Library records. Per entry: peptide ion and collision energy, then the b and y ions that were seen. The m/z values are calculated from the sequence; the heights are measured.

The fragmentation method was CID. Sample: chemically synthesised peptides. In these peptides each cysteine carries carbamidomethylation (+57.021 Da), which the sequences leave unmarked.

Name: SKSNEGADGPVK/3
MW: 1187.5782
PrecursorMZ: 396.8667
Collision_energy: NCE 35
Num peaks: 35
147.113 16 y1
152.087 1 b3++
172.121 1 y3++
200.631 4 y4++
209.108 1 b4++
216.134 22 b2
246.181 2 y2
258.145 17 y5++
273.630 56 b5++
293.663 26 y6++
302.140 32 b6++
303.166 3 b3
322.174 34 y7++
337.659 56 b7++
343.234 9 y3
386.695 21 y8++
400.255 8 y4
417.209 7 b4
423.683 6 b9++
443.717 1 y9++
472.209 6 b10++
487.233 17 y10++
515.282 100 y5
521.744 18 b11++
546.252 28 b5
551.280 5 y11++
586.320 37 y6
603.273 9 b6
643.341 40 y7
674.310 7 b7
772.384 1 y8
789.337 1 b8
846.359 1 b9
886.427 1 y9
943.412 1 b10

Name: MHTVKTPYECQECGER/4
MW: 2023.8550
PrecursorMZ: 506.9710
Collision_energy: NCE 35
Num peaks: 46
175.119 3 y1
181.095 1 y3++
233.460 1 b6+++
235.115 1 b4++
261.110 15 y4++
269.107 4 b2
299.163 2 b5++
304.162 5 y2
320.165 1 b8+++
325.632 6 y5++
349.686 4 b6++
361.183 71 y3
363.180 4 b9+++
370.154 1 b3
389.661 2 y6++
398.213 2 b7++
416.523 5 b10+++
459.209 21 b11+++
469.223 7 b4
469.676 7 y7++
479.744 27 b8++
502.223 1 b12+++
519.554 5 y12+++
521.214 100 y4
544.266 48 b9++
552.577 4 y13+++
555.567 27 b13+++
574.574 3 b14+++
586.259 4 y14+++
597.318 2 b5
615.729 8 y9++
617.588 2 b15+++
624.281 25 b10++
650.256 22 y5
664.256 1 y10++
688.310 90 b11++
698.365 2 b6
752.832 43 b12++
778.315 2 y6
795.418 1 b7
828.361 2 y13++
832.847 2 b13++
861.358 1 b14++
878.885 1 y14++
938.345 1 y7
947.415 1 y15++

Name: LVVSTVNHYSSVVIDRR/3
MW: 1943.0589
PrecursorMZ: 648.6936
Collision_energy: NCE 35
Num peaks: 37
213.160 5 b2
223.627 1 y3++
280.169 1 y4++
312.228 2 b3
331.220 2 y2
379.238 1 y6++
399.260 1 b4
425.743 1 b8++
446.247 1 y3
466.270 1 y8++
500.308 1 b5
507.274 1 b9++
547.801 4 y9++
559.331 1 y4
599.376 4 b6
616.331 9 y10++
658.399 1 y5
673.352 10 y11++
693.375 1 b13++
713.419 1 b7
722.886 13 y12++
773.410 12 y13++
807.430 2 b15++
816.926 50 y14++
844.500 1 y7
850.478 2 b8
866.460 100 y15++
885.481 2 b16++
915.995 2 y16++
931.532 1 y8
1013.541 1 b9
1094.595 1 y9
1100.573 1 b10
1187.605 1 b11
1286.674 1 b12
1498.826 1 b14
1613.853 3 b15

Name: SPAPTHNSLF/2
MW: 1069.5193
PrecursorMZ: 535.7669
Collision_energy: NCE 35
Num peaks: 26
166.086 33 y1
185.092 8 b2
256.129 12 b3
279.170 7 y2
296.148 1 b6++
309.156 7 y5++
353.169 9 b7++
353.182 9 b4
359.680 1 y6++
366.202 4 y3
396.685 14 b8++
408.206 5 y7++
443.725 19 y8++
453.227 95 b9++
454.230 30 b5
480.245 5 y4
492.251 18 y9++
591.289 5 b6
617.304 3 y5
705.331 6 b7
718.352 2 y6
792.363 16 b8
815.405 32 y7
886.442 13 y8
905.448 100 b9
983.495 1 y9

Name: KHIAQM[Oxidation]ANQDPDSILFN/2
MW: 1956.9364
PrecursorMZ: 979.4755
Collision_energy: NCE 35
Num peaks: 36
280.129 1 y2
379.245 3 b3
393.213 3 y3
450.282 2 b4
506.297 1 y4
519.761 1 b9++
577.275 2 b10++
578.341 3 b5
593.329 2 y5
683.314 3 b12++
708.356 1 y6
725.376 4 b6
726.830 5 b13++
783.372 42 b14++
796.413 6 b7
805.409 33 y7
839.914 79 b15++
910.456 4 b8
913.449 100 b16++
915.428 34 y16++
920.436 5 y8
1038.515 11 b9
1048.495 2 y9
1153.542 56 b10
1162.537 2 y10
1233.575 2 y11
1250.595 1 b11
1365.622 10 b12
1380.610 2 y12
1452.654 2 b13
1508.669 1 y13
1565.738 7 b14
1579.706 2 y14
1678.822 1 b15
1692.790 2 y15
1829.849 1 y16

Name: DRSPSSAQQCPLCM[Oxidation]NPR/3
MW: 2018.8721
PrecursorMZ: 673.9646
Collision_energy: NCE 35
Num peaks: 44
267.129 1 y4++
272.130 12 b5++
272.135 12 b2
272.172 12 y2
315.646 1 b6++
347.144 4 y5++
351.164 4 b7++
359.167 4 b3
386.215 9 y3
403.686 1 y6++
415.194 8 b8++
452.212 53 y7++
456.220 1 b4
479.223 25 b9++
532.228 38 y8++
533.250 14 y4
543.252 4 b5
559.238 75 b10++
596.257 20 y9++
607.765 4 b11++
630.284 7 b6
660.286 11 y10++
664.307 17 b12++
693.281 22 y5
701.321 13 b7
739.321 3 y12++
744.322 9 b13++
782.837 1 y13++
806.365 6 y6
817.840 11 b14++
829.380 18 b8
831.363 6 y14++
874.861 27 b15++
874.879 27 y15++
903.418 100 y7
923.387 4 b16++
952.930 1 y16++
957.438 17 b9
1063.448 19 y8
1117.469 18 b10
1191.507 3 y9
1319.565 1 y10
1327.606 2 b12
1390.602 1 y11

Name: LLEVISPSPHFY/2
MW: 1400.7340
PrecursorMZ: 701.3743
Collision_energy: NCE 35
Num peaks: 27
227.175 7 b2
329.150 1 y2
356.218 13 b3
374.177 1 y6++
417.693 1 y7++
455.286 32 b4
466.208 2 y3
474.235 1 y8++
537.303 1 b10++
563.261 9 y4
568.370 33 b5
588.290 5 y10++
610.837 4 b11++
644.832 1 y11++
650.293 7 y5
655.403 26 b6
747.346 69 y6
752.455 2 b7
834.378 100 y7
839.487 4 b8
936.540 1 b9
947.462 42 y8
1046.531 12 y9
1073.599 1 b10
1175.573 11 y10
1220.667 1 b11
1288.657 1 y11

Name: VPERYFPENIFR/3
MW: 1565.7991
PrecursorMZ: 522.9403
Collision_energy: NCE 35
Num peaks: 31
175.119 1 y1
197.128 1 b2
218.139 1 y3++
241.640 1 b4++
275.161 1 y4++
322.187 6 y2
323.171 1 b5++
326.171 1 b3
388.208 48 y6++
396.706 34 b6++
435.271 5 y3
445.232 6 b7++
461.743 4 y7++
482.272 1 b4
509.753 17 b8++
543.274 1 y8++
549.314 16 y4
566.775 5 b9++
621.325 2 y9++
623.317 4 b10++
645.336 2 b5
678.357 8 y5
685.846 29 y10++
734.373 100 y11++
775.410 30 y6
792.404 23 b6
889.457 1 b7
922.478 1 y7
1018.499 1 b8
1085.542 1 y8
1132.542 1 b9

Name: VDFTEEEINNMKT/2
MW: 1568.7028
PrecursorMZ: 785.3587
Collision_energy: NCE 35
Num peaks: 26
248.160 14 y2
362.171 7 b3
379.201 13 y3
425.210 7 y7++
463.219 11 b4
493.244 30 y4
554.253 9 y9++
592.261 27 b5
607.287 70 y5
678.311 51 y11++
720.371 54 y6
721.304 61 b6
725.830 19 b12++
735.824 19 y12++
849.413 47 y7
850.346 62 b7
963.431 68 b8
978.456 45 y8
1077.474 27 b9
1107.499 37 y9
1191.516 26 b10
1208.546 30 y10
1322.557 100 b11
1355.615 9 y11
1450.652 2 b12
1470.642 1 y12

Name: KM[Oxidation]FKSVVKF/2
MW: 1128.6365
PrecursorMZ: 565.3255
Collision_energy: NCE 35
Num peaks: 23
166.086 1 y1
276.138 3 b2
276.154 3 b4++
290.179 1 y5++
294.181 11 y2
354.226 1 y6++
369.204 1 b6++
393.250 3 y3
418.739 4 b7++
423.206 2 b3
427.760 1 y7++
482.786 100 b8++
492.318 7 y4
501.278 24 y8++
551.301 5 b4
579.350 3 y5
638.333 1 b5
707.445 2 y6
737.401 5 b6
836.470 36 b7
854.513 7 y7
964.565 2 b8
1001.549 9 y8

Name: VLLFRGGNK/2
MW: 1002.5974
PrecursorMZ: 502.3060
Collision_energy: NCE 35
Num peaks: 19
147.113 2 y1
213.160 37 b2
261.156 5 y2
266.154 1 y5++
315.210 1 b5++
318.177 1 y3
326.244 7 b3
339.688 4 y6++
375.199 19 y4
396.230 76 y7++
452.772 59 y8++
531.300 8 y5
629.413 16 b5
678.368 46 y6
686.435 1 b6
743.456 5 b7
791.452 100 y7
857.499 17 b8
904.536 5 y8